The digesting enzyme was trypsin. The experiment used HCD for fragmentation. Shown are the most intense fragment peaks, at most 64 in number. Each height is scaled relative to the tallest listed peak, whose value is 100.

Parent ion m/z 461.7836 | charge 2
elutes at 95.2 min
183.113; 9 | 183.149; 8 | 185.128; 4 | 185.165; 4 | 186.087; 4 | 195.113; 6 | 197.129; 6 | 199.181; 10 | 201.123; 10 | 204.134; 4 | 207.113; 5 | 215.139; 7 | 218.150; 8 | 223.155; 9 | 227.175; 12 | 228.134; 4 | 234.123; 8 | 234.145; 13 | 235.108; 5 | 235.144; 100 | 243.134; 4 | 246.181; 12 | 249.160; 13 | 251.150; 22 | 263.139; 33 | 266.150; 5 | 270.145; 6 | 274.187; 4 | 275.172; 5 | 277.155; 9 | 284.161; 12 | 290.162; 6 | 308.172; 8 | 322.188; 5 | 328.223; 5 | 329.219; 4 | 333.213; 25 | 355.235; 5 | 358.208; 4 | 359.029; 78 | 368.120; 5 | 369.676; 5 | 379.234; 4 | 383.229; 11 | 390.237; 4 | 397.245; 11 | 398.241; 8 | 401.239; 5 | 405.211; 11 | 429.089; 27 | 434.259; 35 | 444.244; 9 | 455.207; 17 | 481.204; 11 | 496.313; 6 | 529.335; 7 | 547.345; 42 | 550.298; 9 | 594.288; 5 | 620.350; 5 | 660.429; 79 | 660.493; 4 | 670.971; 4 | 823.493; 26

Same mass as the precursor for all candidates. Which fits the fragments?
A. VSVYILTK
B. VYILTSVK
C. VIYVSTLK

Candidate B. Ion matches (b and y): 1 for A, 7 for B and 2 for C.

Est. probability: 99%
Peak assignments:
197.129	int. LT-H2O
199.181	int. IL-CO
215.139	int. LT
227.175	int. IL
235.144	a2+
246.181	y2+
249.160	int. YI-CO
263.139	b2+
277.155	int. YI
328.223	int. ILT
333.213	y3+
358.208	b3-H2O+
390.237	int. YIL
401.239	int. LTSV
434.259	y4+
529.335	y5-H2O+
547.345	y5+
660.429	y6+
823.493	y7+